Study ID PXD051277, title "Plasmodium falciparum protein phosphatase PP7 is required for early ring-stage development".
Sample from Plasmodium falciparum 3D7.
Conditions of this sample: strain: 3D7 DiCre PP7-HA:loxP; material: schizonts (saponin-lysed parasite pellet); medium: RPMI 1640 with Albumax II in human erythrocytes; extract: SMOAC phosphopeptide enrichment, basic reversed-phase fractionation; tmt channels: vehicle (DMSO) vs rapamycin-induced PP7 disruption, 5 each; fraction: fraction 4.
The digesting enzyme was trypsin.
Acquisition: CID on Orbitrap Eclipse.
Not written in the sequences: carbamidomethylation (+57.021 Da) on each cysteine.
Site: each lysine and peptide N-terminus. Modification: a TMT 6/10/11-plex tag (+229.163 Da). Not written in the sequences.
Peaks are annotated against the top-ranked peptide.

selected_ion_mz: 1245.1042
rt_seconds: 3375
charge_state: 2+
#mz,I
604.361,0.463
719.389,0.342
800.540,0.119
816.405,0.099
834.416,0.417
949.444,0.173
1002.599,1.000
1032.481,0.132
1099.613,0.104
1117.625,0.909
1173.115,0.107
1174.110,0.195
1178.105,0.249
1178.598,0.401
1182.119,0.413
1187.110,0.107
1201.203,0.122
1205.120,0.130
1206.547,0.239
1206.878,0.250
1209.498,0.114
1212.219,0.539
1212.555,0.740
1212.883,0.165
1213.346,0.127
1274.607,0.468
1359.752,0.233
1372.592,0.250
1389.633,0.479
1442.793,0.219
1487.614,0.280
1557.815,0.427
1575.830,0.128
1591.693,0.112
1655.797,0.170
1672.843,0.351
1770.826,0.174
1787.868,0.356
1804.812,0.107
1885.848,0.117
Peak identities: 1002.60 b(5), 1117.63 b(6), 1389.63 y(10)-H3PO4, 1274.61 y(9)-H3PO4, 604.36 y(3), 1557.82 b(10)-H3PO4, 834.42 y(5), 1787.87 b(12)-H3PO4, 1672.84 b(11)-H3PO4, 719.39 y(4), 1487.61 y(10), 1372.59 y(9), 1359.75 b(8), 1442.79 b(9)-H3PO4, 1770.83 b(11), 949.44 y(6), 1655.80 b(10), 1032.48 y(7)-H3PO4, 800.54 b(3), 1885.85 b(12), 1591.69 y(12)-H3PO4, 1804.81 y(14)-H3PO4, 1099.61 b(6)-H2O, 816.41 y(5)-H2O
Matches:
#1 KNVSDDIET(ph)DDDNNK	0.99
Modified residues: phosphorylation on T9; Formula: C91[13C]12H169N23[15N]3O42P; Calculated monoisotopic mass: 2488.1939 Da; Error: -0.0 ppm; Share of listed intensity explained: 65%; Bond coverage: 8 of 14; Protein: VAC14 domain-containing protein, putative (PF3D7_1225700, Q8I5G0); Protein positions: 123-137; Organism: Plasmodium falciparum; Residues whose order the peaks leave open: K1-V3, S4-D5, I7-E8, N13-K15